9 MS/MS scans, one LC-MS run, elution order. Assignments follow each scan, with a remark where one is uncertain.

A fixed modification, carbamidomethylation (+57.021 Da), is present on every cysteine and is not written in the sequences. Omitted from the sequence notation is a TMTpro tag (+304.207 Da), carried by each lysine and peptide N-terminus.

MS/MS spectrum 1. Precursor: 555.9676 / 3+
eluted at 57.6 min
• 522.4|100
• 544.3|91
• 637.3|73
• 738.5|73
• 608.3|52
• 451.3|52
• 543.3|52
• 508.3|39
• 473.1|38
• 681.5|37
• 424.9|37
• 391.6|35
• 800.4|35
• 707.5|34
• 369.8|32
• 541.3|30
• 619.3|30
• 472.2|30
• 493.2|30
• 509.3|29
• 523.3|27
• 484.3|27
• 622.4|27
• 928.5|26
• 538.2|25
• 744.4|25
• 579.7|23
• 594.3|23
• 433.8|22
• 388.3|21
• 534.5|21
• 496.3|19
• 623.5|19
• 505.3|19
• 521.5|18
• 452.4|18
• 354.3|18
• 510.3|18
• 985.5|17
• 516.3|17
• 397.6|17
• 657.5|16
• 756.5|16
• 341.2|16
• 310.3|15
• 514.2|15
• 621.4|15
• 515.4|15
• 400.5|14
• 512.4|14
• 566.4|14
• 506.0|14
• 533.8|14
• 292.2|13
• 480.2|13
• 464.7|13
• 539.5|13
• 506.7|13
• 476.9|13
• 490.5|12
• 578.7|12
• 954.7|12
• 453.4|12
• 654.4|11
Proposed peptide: W[Dioxidation]ALSQSNPSALR (prob. 40%)
Precursor neutral mass: 1664.881 Da
Annotated peaks:
• 522.4|100 "?"
• 544.3|91 "?"
• 637.3|73 "?"
• 738.5|73 "?"
• 608.3|52 "?"
• 451.3|52 "?"
• 543.3|52 "y5"
• 508.3|39 "?"
• 473.1|38 "?"
• 681.5|37 "?"
• 424.9|37 "?"
• 391.6|35 "?"
• 800.4|35 "?"
• 707.5|34 "b3"
• 369.8|32 "?"
• 541.3|30 "?"
• 619.3|30 "?"
• 472.2|30 "?"
• 493.2|30 "?"
• 509.3|29 "?"
• 523.3|27 "?"
• 484.3|27 "?"
• 622.4|27 "?"
• 928.5|26 "?"
• 538.2|25 "?"
• 744.4|25 "y7"
• 579.7|23 "?"
• 594.3|23 "b2"
• 433.8|22 "?"
• 388.3|21 "?"
• 534.5|21 "?"
• 496.3|19 "?"
• 623.5|19 "?"
• 505.3|19 "b6(2+)"
• 521.5|18 "?"
• 452.4|18 "?"
• 354.3|18 "?"
• 510.3|18 "?"
• 985.5|17 "?"
• 516.3|17 "?"
• 397.6|17 "?"
• 657.5|16 "y6"
• 756.5|16 "?"
• 341.2|16 "?"
• 310.3|15 "?"
• 514.2|15 "?"
• 621.4|15 "?"
• 515.4|15 "?"
• 400.5|14 "?"
• 512.4|14 "?"
• 566.4|14 "a2"
• 506.0|14 "?"
• 533.8|14 "?"
• 292.2|13 "?"
• 480.2|13 "y9(2+)"
• 464.7|13 "?"
• 539.5|13 "?"
• 506.7|13 "?"
• 476.9|13 "?"
• 490.5|12 "?"
• 578.7|12 "?"
• 954.7|12 "?"
• 453.4|12 "?"
• 654.4|11 "b9(2+)"

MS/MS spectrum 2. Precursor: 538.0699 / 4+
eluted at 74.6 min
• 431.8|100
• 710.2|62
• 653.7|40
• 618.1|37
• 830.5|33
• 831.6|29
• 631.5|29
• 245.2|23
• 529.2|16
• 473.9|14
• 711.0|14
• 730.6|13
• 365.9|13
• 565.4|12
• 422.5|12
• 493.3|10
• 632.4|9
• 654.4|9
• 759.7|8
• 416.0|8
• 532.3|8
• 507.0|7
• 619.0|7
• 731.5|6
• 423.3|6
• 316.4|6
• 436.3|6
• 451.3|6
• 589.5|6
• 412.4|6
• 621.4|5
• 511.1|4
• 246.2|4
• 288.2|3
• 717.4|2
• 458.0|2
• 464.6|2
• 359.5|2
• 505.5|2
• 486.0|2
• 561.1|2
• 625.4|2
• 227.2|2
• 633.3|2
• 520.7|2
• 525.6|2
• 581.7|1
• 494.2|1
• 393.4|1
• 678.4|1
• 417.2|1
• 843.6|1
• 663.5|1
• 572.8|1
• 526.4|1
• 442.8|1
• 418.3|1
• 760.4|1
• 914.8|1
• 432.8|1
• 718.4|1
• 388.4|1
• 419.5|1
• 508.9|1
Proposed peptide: INVVLAGGHVVPRDEIR with an M+1 precursor (prob. 99%)
Share of listed intensity explained: 42%
Bonds covered: 7 of 16
Precursor neutral mass: 2148.250 Da (M+1 peak)
Annotated peaks:
• 431.8|100 "?"
• 710.2|62 "y13(2+)"
• 653.7|40 "y12(2+)"
• 618.1|37 "y11(2+)"
• 830.5|33 "?"
• 831.6|29 "?"
• 631.5|29 "b3"
• 245.2|23 "?"
• 529.2|16 "?"
• 473.9|14 "y13(3+)"
• 711.0|14 "?"
• 730.6|13 "b4"
• 365.9|13 "b4(2+)"
• 565.4|12 "?"
• 422.5|12 "b5(2+)"
• 493.3|10 "?"
• 632.4|9 "b3 M+1"
• 654.4|9 "?"
• 759.7|8 "y14(2+)"
• 416.0|8 "?"
• 532.3|8 "?"
• 507.0|7 "?"
• 619.0|7 "?"
• 731.5|6 "b4 M+1"
• 423.3|6 "?"
• 316.4|6 "?"
• 436.3|6 "?"
• 451.3|6 "?"
• 589.5|6 "y10(2+)"
• 412.4|6 "y11(3+)"
• 621.4|5 "?"
• 511.1|4 "?"
• 246.2|4 "?"
• 288.2|3 "y2"
• 717.4|2 "?"
• 458.0|2 "?"
• 464.6|2 "?"
• 359.5|2 "?"
• 505.5|2 "?"
• 486.0|2 "?"
• 561.1|2 "y9(2+)"
• 625.4|2 "?"
• 227.2|2 "?"
• 633.3|2 "?"
• 520.7|2 "?"
• 525.6|2 "?"
• 581.7|1 "?"
• 494.2|1 "?"
• 393.4|1 "?"
• 678.4|1 "?"
• 417.2|1 "?"
• 843.6|1 "?"
• 663.5|1 "?"
• 572.8|1 "?"
• 526.4|1 "?"
• 442.8|1 "?"
• 418.3|1 "?"
• 760.4|1 "?"
• 914.8|1 "?"
• 432.8|1 "?"
• 718.4|1 "?"
• 388.4|1 "?"
• 419.5|1 "?"
• 508.9|1 "?"

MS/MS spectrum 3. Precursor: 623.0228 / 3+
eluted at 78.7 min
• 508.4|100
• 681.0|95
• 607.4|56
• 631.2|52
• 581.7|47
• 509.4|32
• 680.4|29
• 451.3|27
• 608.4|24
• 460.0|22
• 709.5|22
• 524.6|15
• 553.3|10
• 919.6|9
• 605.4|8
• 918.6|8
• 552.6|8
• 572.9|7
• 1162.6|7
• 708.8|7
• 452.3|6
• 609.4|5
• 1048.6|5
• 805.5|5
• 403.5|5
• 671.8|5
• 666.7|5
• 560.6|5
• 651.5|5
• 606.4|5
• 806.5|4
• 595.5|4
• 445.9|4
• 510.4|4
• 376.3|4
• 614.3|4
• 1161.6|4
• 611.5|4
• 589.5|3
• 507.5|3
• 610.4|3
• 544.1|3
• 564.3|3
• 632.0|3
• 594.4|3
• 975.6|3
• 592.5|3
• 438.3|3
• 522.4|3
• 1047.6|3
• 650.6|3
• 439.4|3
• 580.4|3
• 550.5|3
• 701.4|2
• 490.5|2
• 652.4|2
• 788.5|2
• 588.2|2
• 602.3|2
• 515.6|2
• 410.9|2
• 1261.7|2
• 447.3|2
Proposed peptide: AW[Dioxidation]GPGLEGGVVGK (prob. 90%)
Share of listed intensity explained: 61%
Bonds covered: 11 of 12
Precursor neutral mass: 1866.047 Da
Annotated peaks:
• 508.4|100 "y2"
• 681.0|95 "?"
• 607.4|56 "y3"
• 631.2|52 "b10(2+)"
• 581.7|47 "b9(2+)"
• 509.4|32 "y2 M+1"
• 680.4|29 "b11(2+)"
• 451.3|27 "y1"
• 608.4|24 "y3 M+1"
• 460.0|22 "b6(2+)"
• 709.5|22 "?"
• 524.6|15 "b7(2+)"
• 553.3|10 "?"
• 919.6|9 "?"
• 605.4|8 "?"
• 918.6|8 "b6"
• 552.6|8 "?"
• 572.9|7 "?"
• 1162.6|7 "?"
• 708.8|7 "?"
• 452.3|6 "y1 M+1"
• 609.4|5 "?"
• 1048.6|5 "?"
• 805.5|5 "b5"
• 403.5|5 "?"
• 671.8|5 "?"
• 666.7|5 "?"
• 560.6|5 "y9(2+)"
• 651.5|5 "b3"
• 606.4|5 "?"
• 806.5|4 "?"
• 595.5|4 "?"
• 445.9|4 "?"
• 510.4|4 "?"
• 376.3|4 "b1"
• 614.3|4 "?"
• 1161.6|4 "b9"
• 611.5|4 "?"
• 589.5|3 "?"
• 507.5|3 "?"
• 610.4|3 "?"
• 544.1|3 "?"
• 564.3|3 "?"
• 632.0|3 "?"
• 594.4|3 "b2"
• 975.6|3 "?"
• 592.5|3 "?"
• 438.3|3 "?"
• 522.4|3 "?"
• 1047.6|3 "b7"
• 650.6|3 "?"
• 439.4|3 "?"
• 580.4|3 "?"
• 550.5|3 "?"
• 701.4|2 "?"
• 490.5|2 "?"
• 652.4|2 "b3 M+1"
• 788.5|2 "?"
• 588.2|2 "?"
• 602.3|2 "?"
• 515.6|2 "?"
• 410.9|2 "y6(2+)"
• 1261.7|2 "?"
• 447.3|2 "?"

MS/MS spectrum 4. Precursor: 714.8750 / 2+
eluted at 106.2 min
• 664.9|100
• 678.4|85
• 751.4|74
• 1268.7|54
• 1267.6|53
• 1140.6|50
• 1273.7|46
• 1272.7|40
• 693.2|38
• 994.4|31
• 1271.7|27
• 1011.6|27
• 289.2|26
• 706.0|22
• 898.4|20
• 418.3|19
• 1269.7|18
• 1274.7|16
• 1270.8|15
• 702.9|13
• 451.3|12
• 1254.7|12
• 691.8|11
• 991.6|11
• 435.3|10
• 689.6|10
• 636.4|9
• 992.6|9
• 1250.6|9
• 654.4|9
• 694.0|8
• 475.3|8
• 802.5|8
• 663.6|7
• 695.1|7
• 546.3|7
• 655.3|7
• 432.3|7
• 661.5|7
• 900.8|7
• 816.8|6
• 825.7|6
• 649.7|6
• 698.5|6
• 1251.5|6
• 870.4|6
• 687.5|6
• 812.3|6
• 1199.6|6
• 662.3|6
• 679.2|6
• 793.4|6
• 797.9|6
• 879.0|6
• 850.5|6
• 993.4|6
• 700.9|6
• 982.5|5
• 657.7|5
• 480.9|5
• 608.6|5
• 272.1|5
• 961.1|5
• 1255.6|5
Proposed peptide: LW[Dioxidation]DFIENR (prob. 90%)
Share of listed intensity explained: 34%
Bonds covered: 5 of 7
Precursor neutral mass: 1427.735 Da
Annotated peaks:
• 664.9|100 "?"
• 678.4|85 "y5"
• 751.4|74 "b3"
• 1268.7|54 "?"
• 1267.6|53 "?"
• 1140.6|50 "b6"
• 1273.7|46 "?"
• 1272.7|40 "?"
• 693.2|38 "?"
• 994.4|31 "?"
• 1271.7|27 "?"
• 1011.6|27 "b5 or y7"
• 289.2|26 "y2"
• 706.0|22 "precursor-18(2+)"
• 898.4|20 "b4"
• 418.3|19 "y3 or b1"
• 1269.7|18 "?"
• 1274.7|16 "?"
• 1270.8|15 "?"
• 702.9|13 "?"
• 451.3|12 "?"
• 1254.7|12 "b7"
• 691.8|11 "?"
• 991.6|11 "?"
• 435.3|10 "?"
• 689.6|10 "?"
• 636.4|9 "b2"
• 992.6|9 "?"
• 1250.6|9 "?"
• 654.4|9 "?"
• 694.0|8 "?"
• 475.3|8 "?"
• 802.5|8 "?"
• 663.6|7 "?"
• 695.1|7 "?"
• 546.3|7 "?"
• 655.3|7 "?"
• 432.3|7 "?"
• 661.5|7 "?"
• 900.8|7 "?"
• 816.8|6 "?"
• 825.7|6 "?"
• 649.7|6 "?"
• 698.5|6 "?"
• 1251.5|6 "?"
• 870.4|6 "?"
• 687.5|6 "?"
• 812.3|6 "?"
• 1199.6|6 "?"
• 662.3|6 "?"
• 679.2|6 "y5 M+1"
• 793.4|6 "y6"
• 797.9|6 "?"
• 879.0|6 "?"
• 850.5|6 "?"
• 993.4|6 "?"
• 700.9|6 "?"
• 982.5|5 "?"
• 657.7|5 "?"
• 480.9|5 "?"
• 608.6|5 "?"
• 272.1|5 "y2-17"
• 961.1|5 "?"
• 1255.6|5 "b7 M+1"

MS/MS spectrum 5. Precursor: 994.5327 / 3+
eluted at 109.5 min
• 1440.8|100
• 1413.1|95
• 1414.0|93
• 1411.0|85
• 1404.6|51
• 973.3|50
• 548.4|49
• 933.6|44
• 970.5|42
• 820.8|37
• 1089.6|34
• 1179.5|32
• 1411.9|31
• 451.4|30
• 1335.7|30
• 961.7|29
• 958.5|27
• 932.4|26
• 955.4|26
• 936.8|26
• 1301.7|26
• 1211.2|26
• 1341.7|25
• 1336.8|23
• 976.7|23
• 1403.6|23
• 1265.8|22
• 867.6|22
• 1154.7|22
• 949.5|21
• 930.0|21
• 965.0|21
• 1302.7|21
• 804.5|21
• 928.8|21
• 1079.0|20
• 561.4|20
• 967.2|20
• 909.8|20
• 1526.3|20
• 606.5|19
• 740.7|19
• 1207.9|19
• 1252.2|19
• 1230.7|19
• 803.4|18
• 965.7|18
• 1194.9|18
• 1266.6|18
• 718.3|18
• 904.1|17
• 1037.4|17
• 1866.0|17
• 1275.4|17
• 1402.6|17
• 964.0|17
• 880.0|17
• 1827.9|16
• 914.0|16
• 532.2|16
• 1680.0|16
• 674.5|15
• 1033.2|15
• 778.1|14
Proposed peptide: QQLEEALNASQEEEGSLAAAKR with an M+1 precursor (prob. 90%)
Share of listed intensity explained: 19%
Bonds covered: 9 of 21
Precursor neutral mass: 2980.576 Da (M+1 peak)
Annotated peaks:
• 1440.8|100 "?"
• 1413.1|95 "?"
• 1414.0|93 "?"
• 1411.0|85 "?"
• 1404.6|51 "?"
• 973.3|50 "?"
• 548.4|49 "?"
• 933.6|44 "y6"
• 970.5|42 "?"
• 820.8|37 "?"
• 1089.6|34 "y18(2+)"
• 1179.5|32 "?"
• 1411.9|31 "?"
• 451.4|30 "?"
• 1335.7|30 "y10"
• 961.7|29 "?"
• 958.5|27 "?"
• 932.4|26 "b5"
• 955.4|26 "?"
• 936.8|26 "?"
• 1301.7|26 "b9"
• 1211.2|26 "?"
• 1341.7|25 "?"
• 1336.8|23 "y10 M+1"
• 976.7|23 "?"
• 1403.6|23 "b21(2+)"
• 1265.8|22 "y21-18(2+)"
• 867.6|22 "?"
• 1154.7|22 "?"
• 949.5|21 "?"
• 930.0|21 "?"
• 965.0|21 "?"
• 1302.7|21 "b9 M+1"
• 804.5|21 "?"
• 928.8|21 "?"
• 1079.0|20 "?"
• 561.4|20 "b2"
• 967.2|20 "?"
• 909.8|20 "?"
• 1526.3|20 "?"
• 606.5|19 "?"
• 740.7|19 "?"
• 1207.9|19 "?"
• 1252.2|19 "?"
• 1230.7|19 "b8"
• 803.4|18 "b4"
• 965.7|18 "?"
• 1194.9|18 "?"
• 1266.6|18 "?"
• 718.3|18 "?"
• 904.1|17 "?"
• 1037.4|17 "?"
• 1866.0|17 "?"
• 1275.4|17 "?"
• 1402.6|17 "?"
• 964.0|17 "?"
• 880.0|17 "?"
• 1827.9|16 "?"
• 914.0|16 "?"
• 532.2|16 "?"
• 1680.0|16 "y13"
• 674.5|15 "b3"
• 1033.2|15 "?"
• 778.1|14 "?"

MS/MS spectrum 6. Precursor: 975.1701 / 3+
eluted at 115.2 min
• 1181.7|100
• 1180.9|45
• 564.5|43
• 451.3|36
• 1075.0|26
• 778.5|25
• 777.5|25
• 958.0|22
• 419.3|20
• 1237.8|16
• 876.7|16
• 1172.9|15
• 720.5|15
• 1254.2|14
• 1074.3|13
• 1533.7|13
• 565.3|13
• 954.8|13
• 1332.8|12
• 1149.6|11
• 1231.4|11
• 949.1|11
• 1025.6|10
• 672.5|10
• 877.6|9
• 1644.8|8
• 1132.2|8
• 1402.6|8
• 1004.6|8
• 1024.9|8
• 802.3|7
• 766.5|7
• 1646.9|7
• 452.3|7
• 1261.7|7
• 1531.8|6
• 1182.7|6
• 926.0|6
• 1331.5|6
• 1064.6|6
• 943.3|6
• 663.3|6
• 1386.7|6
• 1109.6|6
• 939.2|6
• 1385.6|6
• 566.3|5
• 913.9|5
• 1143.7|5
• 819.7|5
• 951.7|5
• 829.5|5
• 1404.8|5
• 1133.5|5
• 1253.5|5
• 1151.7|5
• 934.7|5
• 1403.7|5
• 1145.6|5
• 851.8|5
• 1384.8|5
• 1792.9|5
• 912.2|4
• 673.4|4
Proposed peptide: NPGVGN[Deamidated]GDDEAAELM[Oxidation]QQVNVLK (prob. 80%)
Precursor neutral mass: 2922.488 Da
Annotated peaks:
• 1181.7|100 "?"
• 1180.9|45 "b20(2+)"
• 564.5|43 "y2"
• 451.3|36 "y1"
• 1075.0|26 "?"
• 778.5|25 "?"
• 777.5|25 "y4"
• 958.0|22 "?"
• 419.3|20 "b1"
• 1237.8|16 "?"
• 876.7|16 "y5"
• 1172.9|15 "?"
• 720.5|15 "?"
• 1254.2|14 "?"
• 1074.3|13 "b18(2+)"
• 1533.7|13 "?"
• 565.3|13 "y2 M+1"
• 954.8|13 "y14(2+)"
• 1332.8|12 "?"
• 1149.6|11 "?"
• 1231.4|11 "?"
• 949.1|11 "?"
• 1025.6|10 "?"
• 672.5|10 "b4"
• 877.6|9 "y5 M+1"
• 1644.8|8 "b14"
• 1132.2|8 "?"
• 1402.6|8 "b12"
• 1004.6|8 "y6"
• 1024.9|8 "?"
• 802.3|7 "?"
• 766.5|7 "b13(2+)"
• 1646.9|7 "y12-17"
• 452.3|7 "y1 M+1"
• 1261.7|7 "y8-18"
• 1531.8|6 "b13"
• 1182.7|6 "?"
• 926.0|6 "?"
• 1331.5|6 "b11"
• 1064.6|6 "?"
• 943.3|6 "?"
• 663.3|6 "?"
• 1386.7|6 "?"
• 1109.6|6 "?"
• 939.2|6 "?"
• 1385.6|6 "?"
• 566.3|5 "?"
• 913.9|5 "?"
• 1143.7|5 "?"
• 819.7|5 "?"
• 951.7|5 "?"
• 829.5|5 "?"
• 1404.8|5 "?"
• 1133.5|5 "?"
• 1253.5|5 "?"
• 1151.7|5 "?"
• 934.7|5 "?"
• 1403.7|5 "b12 M+1"
• 1145.6|5 "?"
• 851.8|5 "?"
• 1384.8|5 "b12-18"
• 1792.9|5 "y13"
• 912.2|4 "?"
• 673.4|4 "b4 M+1"

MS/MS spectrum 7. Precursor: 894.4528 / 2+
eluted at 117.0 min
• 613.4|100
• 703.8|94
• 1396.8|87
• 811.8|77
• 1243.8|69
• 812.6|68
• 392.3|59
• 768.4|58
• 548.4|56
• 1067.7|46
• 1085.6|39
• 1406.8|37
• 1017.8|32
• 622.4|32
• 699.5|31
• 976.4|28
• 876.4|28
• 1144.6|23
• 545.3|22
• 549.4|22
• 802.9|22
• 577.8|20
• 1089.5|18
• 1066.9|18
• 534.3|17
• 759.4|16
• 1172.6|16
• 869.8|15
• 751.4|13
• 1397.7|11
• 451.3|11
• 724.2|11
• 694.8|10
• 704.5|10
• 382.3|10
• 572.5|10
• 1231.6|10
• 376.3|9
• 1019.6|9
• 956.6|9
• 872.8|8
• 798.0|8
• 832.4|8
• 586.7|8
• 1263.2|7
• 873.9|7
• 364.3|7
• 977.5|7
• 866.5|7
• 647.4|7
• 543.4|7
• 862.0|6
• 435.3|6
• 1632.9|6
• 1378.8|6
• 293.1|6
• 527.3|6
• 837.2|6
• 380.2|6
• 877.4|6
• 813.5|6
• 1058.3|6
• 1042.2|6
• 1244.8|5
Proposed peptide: SPPLIGSESAYESF (prob. 99%)
Share of listed intensity explained: 42%
Bonds covered: 9 of 13
Precursor neutral mass: 1786.891 Da
Annotated peaks:
• 613.4|100 "?"
• 703.8|94 "?"
• 1396.8|87 "y13"
• 811.8|77 "?"
• 1243.8|69 "b10"
• 812.6|68 "b5"
• 392.3|59 "b1"
• 768.4|58 "?"
• 548.4|56 "?"
• 1067.7|46 "b8-18"
• 1085.6|39 "b8"
• 1406.8|37 "b11"
• 1017.8|32 "?"
• 622.4|32 "?"
• 699.5|31 "b4"
• 976.4|28 "y9"
• 876.4|28 "?"
• 1144.6|23 "?"
• 545.3|22 "y4"
• 549.4|22 "?"
• 802.9|22 "?"
• 577.8|20 "?"
• 1089.5|18 "y10"
• 1066.9|18 "?"
• 534.3|17 "?"
• 759.4|16 "?"
• 1172.6|16 "b9"
• 869.8|15 "b6"
• 751.4|13 "?"
• 1397.7|11 "y13 M+1"
• 451.3|11 "?"
• 724.2|11 "?"
• 694.8|10 "?"
• 704.5|10 "?"
• 382.3|10 "y3"
• 572.5|10 "?"
• 1231.6|10 "?"
• 376.3|9 "?"
• 1019.6|9 "?"
• 956.6|9 "b7"
• 872.8|8 "?"
• 798.0|8 "?"
• 832.4|8 "y7"
• 586.7|8 "?"
• 1263.2|7 "?"
• 873.9|7 "?"
• 364.3|7 "?"
• 977.5|7 "y9 M+1"
• 866.5|7 "?"
• 647.4|7 "?"
• 543.4|7 "?"
• 862.0|6 "?"
• 435.3|6 "?"
• 1632.9|6 "?"
• 1378.8|6 "?"
• 293.1|6 "?"
• 527.3|6 "y4-18"
• 837.2|6 "?"
• 380.2|6 "?"
• 877.4|6 "?"
• 813.5|6 "b5 M+1"
• 1058.3|6 "?"
• 1042.2|6 "?"
• 1244.8|5 "b10 M+1"

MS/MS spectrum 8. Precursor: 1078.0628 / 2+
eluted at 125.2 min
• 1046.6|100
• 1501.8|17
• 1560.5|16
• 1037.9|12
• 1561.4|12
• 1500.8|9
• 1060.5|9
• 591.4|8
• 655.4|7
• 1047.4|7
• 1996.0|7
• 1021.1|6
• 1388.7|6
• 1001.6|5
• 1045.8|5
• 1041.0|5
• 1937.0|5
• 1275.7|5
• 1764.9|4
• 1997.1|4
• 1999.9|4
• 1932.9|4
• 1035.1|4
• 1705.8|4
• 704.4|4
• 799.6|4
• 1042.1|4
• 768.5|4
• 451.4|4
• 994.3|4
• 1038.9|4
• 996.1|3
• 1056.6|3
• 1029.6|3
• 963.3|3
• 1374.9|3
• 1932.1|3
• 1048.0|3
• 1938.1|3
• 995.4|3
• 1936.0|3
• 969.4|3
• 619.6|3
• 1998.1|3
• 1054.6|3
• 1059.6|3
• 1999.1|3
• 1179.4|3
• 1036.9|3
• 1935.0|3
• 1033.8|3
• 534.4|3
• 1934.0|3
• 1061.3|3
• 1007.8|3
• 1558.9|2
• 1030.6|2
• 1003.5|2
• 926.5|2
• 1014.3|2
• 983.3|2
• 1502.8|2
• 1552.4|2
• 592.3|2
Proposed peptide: unassigned
Precursor neutral mass: 2154.111 Da

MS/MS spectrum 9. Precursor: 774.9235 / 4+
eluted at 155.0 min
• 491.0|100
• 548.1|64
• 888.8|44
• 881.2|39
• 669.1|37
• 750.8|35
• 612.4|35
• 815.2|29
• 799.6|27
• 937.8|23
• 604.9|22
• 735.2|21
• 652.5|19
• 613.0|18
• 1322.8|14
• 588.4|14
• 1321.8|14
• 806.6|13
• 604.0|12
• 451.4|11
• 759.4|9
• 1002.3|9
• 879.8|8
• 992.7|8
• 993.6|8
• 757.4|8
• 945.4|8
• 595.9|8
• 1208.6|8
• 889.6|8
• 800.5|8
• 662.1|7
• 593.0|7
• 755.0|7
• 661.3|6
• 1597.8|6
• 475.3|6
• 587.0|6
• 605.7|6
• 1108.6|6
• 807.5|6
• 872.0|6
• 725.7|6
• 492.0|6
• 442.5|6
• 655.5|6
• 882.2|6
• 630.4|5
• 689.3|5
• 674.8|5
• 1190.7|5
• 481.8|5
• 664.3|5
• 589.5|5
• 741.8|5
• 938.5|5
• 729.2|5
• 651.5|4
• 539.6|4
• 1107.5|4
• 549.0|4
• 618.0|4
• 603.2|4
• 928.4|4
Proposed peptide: GIIW[Dioxidation]GEDTLM[Oxidation]EYLENPKK (prob. 90%)
Share of listed intensity explained: 75%
Bonds covered: 14 of 17
Precursor neutral mass: 3095.665 Da
Annotated peaks:
• 491.0|100 "y3(2+)"
• 548.1|64 "y4(2+)"
• 888.8|44 "y9(2+)"
• 881.2|39 "b12(2+)"
• 669.1|37 "y6(2+)"
• 750.8|35 "y7(2+)"
• 612.4|35 "y5(2+)"
• 815.2|29 "y8(2+)"
• 799.6|27 "b11(2+)"
• 937.8|23 "b13(2+)"
• 604.9|22 "b8(2+)"
• 735.2|21 "b10(2+)"
• 652.5|19 "b9-18(2+)"
• 613.0|18 "?"
• 1322.8|14 "b9 M+1"
• 588.4|14 "b3"
• 1321.8|14 "b9"
• 806.6|13 "b4"
• 604.0|12 "?"
• 451.4|11 "y1"
• 759.4|9 "?"
• 1002.3|9 "b14(2+)"
• 879.8|8 "y9-18(2+)"
• 992.7|8 "b6"
• 993.6|8 "?"
• 757.4|8 "?"
• 945.4|8 "?"
• 595.9|8 "?"
• 1208.6|8 "b8"
• 889.6|8 "?"
• 800.5|8 "?"
• 662.1|7 "?"
• 593.0|7 "?"
• 755.0|7 "?"
• 661.3|6 "?"
• 1597.8|6 "b11"
• 475.3|6 "b2"
• 587.0|6 "?"
• 605.7|6 "?"
• 1108.6|6 "y13-18(2+)"
• 807.5|6 "b4 M+1"
• 872.0|6 "b12-18(2+)"
• 725.7|6 "?"
• 492.0|6 "?"
• 442.5|6 "y2(2+)"
• 655.5|6 "?"
• 882.2|6 "?"
• 630.4|5 "?"
• 689.3|5 "?"
• 674.8|5 "?"
• 1190.7|5 "b8-18"
• 481.8|5 "?"
• 664.3|5 "?"
• 589.5|5 "b3 M+1"
• 741.8|5 "?"
• 938.5|5 "?"
• 729.2|5 "?"
• 651.5|4 "?"
• 539.6|4 "?"
• 1107.5|4 "?"
• 549.0|4 "?"
• 618.0|4 "?"
• 603.2|4 "?"
• 928.4|4 "?"

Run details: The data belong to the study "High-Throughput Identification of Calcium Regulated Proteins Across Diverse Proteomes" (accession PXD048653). Species of origin: Homo sapiens. Digestion of the proteins employed trypsin. How were the spectra acquired? On Orbitrap Eclipse, using CID. Fragment tolerance: 0.5 m/z.